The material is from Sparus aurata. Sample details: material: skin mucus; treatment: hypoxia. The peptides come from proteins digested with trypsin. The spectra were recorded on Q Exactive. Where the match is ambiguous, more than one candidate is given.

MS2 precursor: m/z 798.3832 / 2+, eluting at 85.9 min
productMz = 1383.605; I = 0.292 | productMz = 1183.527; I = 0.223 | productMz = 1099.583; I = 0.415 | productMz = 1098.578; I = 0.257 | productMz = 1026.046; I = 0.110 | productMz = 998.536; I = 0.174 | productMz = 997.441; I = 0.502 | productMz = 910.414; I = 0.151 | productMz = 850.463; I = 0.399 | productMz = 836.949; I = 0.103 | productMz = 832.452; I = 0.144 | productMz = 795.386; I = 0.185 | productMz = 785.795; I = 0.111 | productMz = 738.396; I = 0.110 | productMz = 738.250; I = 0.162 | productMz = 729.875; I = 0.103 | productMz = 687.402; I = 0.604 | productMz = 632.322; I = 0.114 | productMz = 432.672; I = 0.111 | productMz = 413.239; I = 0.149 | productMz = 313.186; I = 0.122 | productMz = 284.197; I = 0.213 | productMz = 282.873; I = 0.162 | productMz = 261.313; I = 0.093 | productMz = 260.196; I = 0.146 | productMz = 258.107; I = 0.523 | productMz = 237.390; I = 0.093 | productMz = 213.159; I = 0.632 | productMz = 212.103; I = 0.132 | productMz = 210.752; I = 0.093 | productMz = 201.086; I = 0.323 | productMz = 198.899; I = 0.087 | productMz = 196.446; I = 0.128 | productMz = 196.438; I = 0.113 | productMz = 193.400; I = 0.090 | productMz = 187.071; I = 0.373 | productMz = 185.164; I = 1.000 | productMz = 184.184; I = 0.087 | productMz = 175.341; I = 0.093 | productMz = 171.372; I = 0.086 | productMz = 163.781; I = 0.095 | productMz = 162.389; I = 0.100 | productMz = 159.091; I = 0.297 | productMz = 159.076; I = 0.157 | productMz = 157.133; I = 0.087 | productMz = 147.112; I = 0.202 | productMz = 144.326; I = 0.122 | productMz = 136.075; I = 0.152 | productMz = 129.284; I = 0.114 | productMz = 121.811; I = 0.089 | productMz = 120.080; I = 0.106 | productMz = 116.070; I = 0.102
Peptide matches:
1) IVAEWSDYDQEIK (confidence 0.99)
Mods: none
Chemical formula: C72H106N16O25
Calculated mass: 1594.7515 Da
Share of listed intensity explained: 48%
Backbone bonds with an ion: 9 of 12
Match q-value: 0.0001
From protein: UDP-glucose ceramide glucosyltransferase-like 1 (UGGT1, A0A671YMB6)
Location: 1501-1513
Labelled peaks:
mz,ion
147.11,y1
260.20,y2
632.32,y5
795.39,y6
910.41,y7
997.44,y8
1183.53,y9
1383.61,y11
213.16,b2
284.20,b3
413.24,b4
185.16,a2
201.09,internal AE
258.11,internal QE
136.08,Imm-Y
159.09,Imm-W